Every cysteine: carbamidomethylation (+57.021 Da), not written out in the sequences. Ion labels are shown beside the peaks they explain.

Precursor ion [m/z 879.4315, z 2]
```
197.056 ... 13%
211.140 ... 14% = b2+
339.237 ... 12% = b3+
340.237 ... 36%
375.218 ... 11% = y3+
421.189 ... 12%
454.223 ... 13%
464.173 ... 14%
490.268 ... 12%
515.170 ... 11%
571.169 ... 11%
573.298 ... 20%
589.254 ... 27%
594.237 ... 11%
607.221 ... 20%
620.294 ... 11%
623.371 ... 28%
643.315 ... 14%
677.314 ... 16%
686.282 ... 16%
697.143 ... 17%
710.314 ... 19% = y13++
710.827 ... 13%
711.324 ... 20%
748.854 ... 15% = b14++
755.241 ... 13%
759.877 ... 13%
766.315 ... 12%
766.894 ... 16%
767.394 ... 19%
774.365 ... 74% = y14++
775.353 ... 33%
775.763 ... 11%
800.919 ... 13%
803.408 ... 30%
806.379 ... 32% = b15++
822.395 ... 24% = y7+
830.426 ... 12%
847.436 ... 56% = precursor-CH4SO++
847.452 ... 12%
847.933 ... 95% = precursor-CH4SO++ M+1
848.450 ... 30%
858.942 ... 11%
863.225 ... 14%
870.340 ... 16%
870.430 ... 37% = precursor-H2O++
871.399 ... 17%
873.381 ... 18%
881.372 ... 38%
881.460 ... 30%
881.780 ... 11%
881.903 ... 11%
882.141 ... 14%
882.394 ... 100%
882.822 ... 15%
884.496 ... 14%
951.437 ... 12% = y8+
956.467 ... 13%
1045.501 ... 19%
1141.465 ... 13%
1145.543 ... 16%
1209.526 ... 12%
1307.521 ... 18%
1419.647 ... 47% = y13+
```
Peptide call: PIKPNAGEESVM(+15.99)NLDK
Confidence: 70%
Could also be: none
Precursor neutral mass: 1756.848 Da

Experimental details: Digestion was done with trypsin. The instrument was timsTOF Pro.